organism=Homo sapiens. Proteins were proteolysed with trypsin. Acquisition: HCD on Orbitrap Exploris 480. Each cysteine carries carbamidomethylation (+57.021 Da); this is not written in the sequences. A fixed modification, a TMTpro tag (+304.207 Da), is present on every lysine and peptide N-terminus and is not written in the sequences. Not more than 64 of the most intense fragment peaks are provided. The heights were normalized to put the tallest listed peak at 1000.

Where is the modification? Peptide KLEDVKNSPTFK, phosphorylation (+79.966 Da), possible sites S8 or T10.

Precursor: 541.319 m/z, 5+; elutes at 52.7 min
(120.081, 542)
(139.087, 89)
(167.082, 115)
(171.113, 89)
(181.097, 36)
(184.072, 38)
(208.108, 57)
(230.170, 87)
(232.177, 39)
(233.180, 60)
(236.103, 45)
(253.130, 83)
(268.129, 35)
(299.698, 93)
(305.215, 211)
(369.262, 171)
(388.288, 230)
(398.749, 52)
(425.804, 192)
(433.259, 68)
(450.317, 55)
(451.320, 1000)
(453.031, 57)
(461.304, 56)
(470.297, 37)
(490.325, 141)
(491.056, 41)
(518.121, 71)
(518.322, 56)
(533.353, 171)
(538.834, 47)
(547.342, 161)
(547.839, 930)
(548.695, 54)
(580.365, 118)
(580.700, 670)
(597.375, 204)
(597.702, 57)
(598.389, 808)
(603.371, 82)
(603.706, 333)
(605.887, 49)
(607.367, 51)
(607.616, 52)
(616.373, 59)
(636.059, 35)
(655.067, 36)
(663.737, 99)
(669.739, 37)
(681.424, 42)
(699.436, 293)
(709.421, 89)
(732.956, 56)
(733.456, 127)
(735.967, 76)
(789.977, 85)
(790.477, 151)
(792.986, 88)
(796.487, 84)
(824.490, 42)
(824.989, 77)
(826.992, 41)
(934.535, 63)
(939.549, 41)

The modification is assigned to S8: KLEDVKNS[Phospho]PTFK. S8 fits y4++ at 398.749, y3 at 699.436 and y4 at 796.487; the alternative, T10, fails to.

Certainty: 0.99
Peak identities: 120.08 = Imm-F | 299.70 = y2++ | 305.22 = cleaved tag | 369.26 = b1++ | 398.75 = y4++ | 425.80 = b2++ | 433.26 = y5-H3PO4++ | 451.32 = y1 | 490.33 = b3++ | 538.83 = b4-H2O++ | 547.84 = b4++ | 580.70 = b7+++ | 597.38 = b5++ | 598.39 = y2 | 681.42 = y3-H2O | 699.44 = y3 | 796.49 = y4 | 934.54 = y11-H3PO4++